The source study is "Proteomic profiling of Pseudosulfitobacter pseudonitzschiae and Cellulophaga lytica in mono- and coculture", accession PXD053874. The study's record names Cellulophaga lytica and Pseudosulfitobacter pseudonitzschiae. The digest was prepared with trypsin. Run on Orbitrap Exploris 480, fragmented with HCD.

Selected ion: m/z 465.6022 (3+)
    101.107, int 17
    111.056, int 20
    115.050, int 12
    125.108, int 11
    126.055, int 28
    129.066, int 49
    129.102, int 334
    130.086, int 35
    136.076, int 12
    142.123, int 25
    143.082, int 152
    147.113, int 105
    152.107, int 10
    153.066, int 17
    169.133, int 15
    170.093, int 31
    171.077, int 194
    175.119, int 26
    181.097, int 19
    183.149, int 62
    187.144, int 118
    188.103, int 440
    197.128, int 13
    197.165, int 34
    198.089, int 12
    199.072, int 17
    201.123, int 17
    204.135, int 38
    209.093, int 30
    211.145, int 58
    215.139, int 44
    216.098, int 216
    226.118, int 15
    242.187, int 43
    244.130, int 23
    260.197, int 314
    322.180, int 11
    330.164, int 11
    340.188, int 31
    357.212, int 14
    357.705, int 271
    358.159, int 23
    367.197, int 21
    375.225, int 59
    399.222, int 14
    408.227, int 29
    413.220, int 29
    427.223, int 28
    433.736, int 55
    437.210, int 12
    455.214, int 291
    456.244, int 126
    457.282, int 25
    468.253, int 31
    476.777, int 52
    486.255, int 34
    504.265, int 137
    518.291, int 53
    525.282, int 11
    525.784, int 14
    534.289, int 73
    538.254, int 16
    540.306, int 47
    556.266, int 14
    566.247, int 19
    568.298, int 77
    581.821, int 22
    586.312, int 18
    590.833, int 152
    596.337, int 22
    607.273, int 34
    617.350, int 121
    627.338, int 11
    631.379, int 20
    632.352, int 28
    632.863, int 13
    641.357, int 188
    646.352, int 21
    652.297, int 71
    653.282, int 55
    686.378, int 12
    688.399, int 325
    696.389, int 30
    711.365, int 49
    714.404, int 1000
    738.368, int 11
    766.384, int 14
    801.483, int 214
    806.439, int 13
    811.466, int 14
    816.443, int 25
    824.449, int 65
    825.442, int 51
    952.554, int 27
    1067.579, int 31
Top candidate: LTLDKLDKTYGK (0.99)
Modified residues: none
Chemical formula: C63H107N15O20
Precursor mass error: +2.2 ppm
Share of listed intensity explained: 22%
Bond coverage: 11 of 11
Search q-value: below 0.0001
Source protein: Protein RecA (recA, F0RHY0)
Protein's organism: Cellulophaga lytica
Measured neutral mass: 1393.785 Da
Assigned peaks: 147.113 [y1 +K]; 204.135 [y2 +G]; 367.197 [y3 +Y]; 468.253 [y4 +T]; 596.337 [y5 +K]; 711.365 [y6 +D]; 824.449 [y7 +L]; 952.554 [y8 +K]; 476.777 [y8^2+]; 1067.579 [y9 +D]; 534.289 [y9^2+]; 590.833 [y10^2+ +L]; 641.357 [y11^2+ +T]; 215.139 [b2 +LT]; 129.102 [y1-18]; 130.086 [y1-17]; 806.439 [y7-18]; 525.282 [y9-18^2+]; 525.784 [y9-17^2+]; 581.821 [y10-18^2+]; 632.352 [y11-18^2+]; 197.128 [b2-18]; 187.144 [a2]; 101.107 [imm. K]; 136.076 [imm. Y]
Looks chimeric with: NTPIEDLK (2+, m/z 465.25): 216.098 [b2]; 260.197 [y2]; 375.225 [y3]; 504.265 [y4]; 617.350 [y5]; 714.404 [y6]